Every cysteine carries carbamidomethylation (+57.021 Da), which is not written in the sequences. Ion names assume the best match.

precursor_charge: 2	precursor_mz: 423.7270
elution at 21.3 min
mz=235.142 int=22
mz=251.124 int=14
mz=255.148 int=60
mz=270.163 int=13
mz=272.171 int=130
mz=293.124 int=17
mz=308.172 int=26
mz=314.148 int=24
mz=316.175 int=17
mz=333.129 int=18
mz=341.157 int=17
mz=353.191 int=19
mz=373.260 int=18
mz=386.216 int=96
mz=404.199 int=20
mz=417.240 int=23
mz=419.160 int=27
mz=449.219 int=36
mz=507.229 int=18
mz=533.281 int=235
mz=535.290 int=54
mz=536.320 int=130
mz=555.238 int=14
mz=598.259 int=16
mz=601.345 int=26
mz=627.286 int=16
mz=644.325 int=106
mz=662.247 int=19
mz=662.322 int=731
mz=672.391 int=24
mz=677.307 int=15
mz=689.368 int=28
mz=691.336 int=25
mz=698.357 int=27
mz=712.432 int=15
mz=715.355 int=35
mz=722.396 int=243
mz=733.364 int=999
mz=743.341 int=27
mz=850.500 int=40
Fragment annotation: 272.17 -> y2+ +PR, 386.22 -> y3+ +N, 533.28 -> y4+ +F, 662.32 -> y5+ +E, 733.36 -> y6+ +A, 255.15 -> y2-NH3+, 644.33 -> y5-H2O+, 715.36 -> y6-H2O+
What it could be:
1. LAEFNPR	99%
Mods: none; Matched intensity: 70%; Cleavages seen: 5 of 6; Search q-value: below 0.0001; Observed mass: 845.439 Da; Order not shown by the fragments: P6-R7

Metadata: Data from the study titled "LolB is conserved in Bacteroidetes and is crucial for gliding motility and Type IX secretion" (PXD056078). Sampled organism(s): Flavobacterium johnsoniae. Digestion: trypsin. Instrument = timsTOF Pro.